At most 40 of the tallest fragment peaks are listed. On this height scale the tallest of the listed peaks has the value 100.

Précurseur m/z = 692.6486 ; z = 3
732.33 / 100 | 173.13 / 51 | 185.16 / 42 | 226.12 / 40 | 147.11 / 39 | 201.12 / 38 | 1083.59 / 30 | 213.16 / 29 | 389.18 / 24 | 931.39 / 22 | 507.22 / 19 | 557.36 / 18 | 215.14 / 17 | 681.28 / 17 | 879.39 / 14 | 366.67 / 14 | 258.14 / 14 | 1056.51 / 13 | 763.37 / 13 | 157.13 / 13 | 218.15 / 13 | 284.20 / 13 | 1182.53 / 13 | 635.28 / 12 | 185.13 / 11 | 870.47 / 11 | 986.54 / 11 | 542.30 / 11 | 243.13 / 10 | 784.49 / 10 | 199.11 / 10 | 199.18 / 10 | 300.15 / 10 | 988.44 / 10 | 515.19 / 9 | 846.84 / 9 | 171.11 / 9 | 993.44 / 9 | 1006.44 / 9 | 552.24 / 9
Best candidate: IAPQYYEMSNFPQC(+57.02)EAK
Certainty: probable
Formula: C92H134N22O29S2
Monoisotopic mass: 2074.9128 Da
Precursor mass error: +5.4 ppm
Matched intensity: 44%
Cleavages seen: 8 of 16
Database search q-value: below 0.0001
Measured neutral mass: 2074.924 Da
Fragment annotation: y1 147.11, a2 157.13, b2 185.13, y2-NH3 201.12, y2 218.15, y6++ 366.67, internal PQY 389.18, y4 507.22, internal PQC(+57.02)E 515.19, internal PQYY 552.24, y5 635.28, internal PQYYE 681.28, y6 732.33, y7 879.39, y8 993.44

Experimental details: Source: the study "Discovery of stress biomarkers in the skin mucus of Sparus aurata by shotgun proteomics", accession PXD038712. Source species: Sparus aurata. Sample conditions: material: skin mucus; treatment: repeated net-handling. Digestion protease: trypsin. Instrument for these spectra: Q Exactive.